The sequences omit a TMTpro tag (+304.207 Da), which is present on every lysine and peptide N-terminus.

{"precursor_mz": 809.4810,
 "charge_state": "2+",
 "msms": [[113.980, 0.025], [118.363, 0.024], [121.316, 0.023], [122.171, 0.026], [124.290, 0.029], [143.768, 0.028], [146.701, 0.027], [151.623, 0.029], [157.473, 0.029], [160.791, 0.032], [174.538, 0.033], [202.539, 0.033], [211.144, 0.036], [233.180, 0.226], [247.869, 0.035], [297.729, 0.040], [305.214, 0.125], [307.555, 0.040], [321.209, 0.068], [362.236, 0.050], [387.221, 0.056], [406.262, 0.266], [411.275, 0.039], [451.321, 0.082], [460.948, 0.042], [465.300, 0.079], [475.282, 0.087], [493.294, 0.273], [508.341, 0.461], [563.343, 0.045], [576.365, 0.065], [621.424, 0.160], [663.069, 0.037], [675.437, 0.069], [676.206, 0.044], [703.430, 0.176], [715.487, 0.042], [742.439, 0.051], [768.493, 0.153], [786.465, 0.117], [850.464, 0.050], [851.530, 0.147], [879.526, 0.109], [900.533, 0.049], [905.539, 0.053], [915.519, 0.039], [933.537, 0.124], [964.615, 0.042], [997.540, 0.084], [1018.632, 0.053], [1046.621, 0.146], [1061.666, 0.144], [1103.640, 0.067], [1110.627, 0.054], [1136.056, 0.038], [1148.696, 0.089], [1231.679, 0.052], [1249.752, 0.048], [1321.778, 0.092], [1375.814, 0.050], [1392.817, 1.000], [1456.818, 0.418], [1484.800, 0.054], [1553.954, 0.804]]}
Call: TSPLM[+15.9949]FIGK (near certain, 99%)
Elemental formula: C62[13C]14H126N12[15N]4O19S
Mass error: +1.1 ppm
Intensity explained: 43%
Residues the ladder does not order: P3-L4
Ions assigned: tag ion 305.21, b1 406.26, y1 451.32, a2 465.30, b2-H2O 475.28, b2 493.29, y2 508.34, y7 2+ 563.34, y3 621.42, a4 675.44, b4 703.43, y4 768.49, b5-CH4SO 786.47, b5 850.46, y5-CH4SO 851.53, y5 915.52, b6-CH4SO 933.54, y6-CH4SO 964.62, b6 997.54, b7-CH4SO 1046.62, y7-CH4SO 1061.67, b8-CH4SO 1103.64, b7 1110.63, y8-CH4SO 1148.70

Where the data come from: Source species: Mus musculus. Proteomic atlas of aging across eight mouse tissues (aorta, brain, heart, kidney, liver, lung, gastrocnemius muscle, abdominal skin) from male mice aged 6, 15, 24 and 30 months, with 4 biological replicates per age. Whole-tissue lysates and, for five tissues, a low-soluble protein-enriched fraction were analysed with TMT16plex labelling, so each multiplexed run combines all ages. Conditions of this sample: strain: C57BL/6J; genotype: wild type; mixed in run: ages 6, 15, 24 and 30 months. Peptides were generated by digestion with trypsin. The experiment used Orbitrap Fusion Lumos as its mass spectrometer.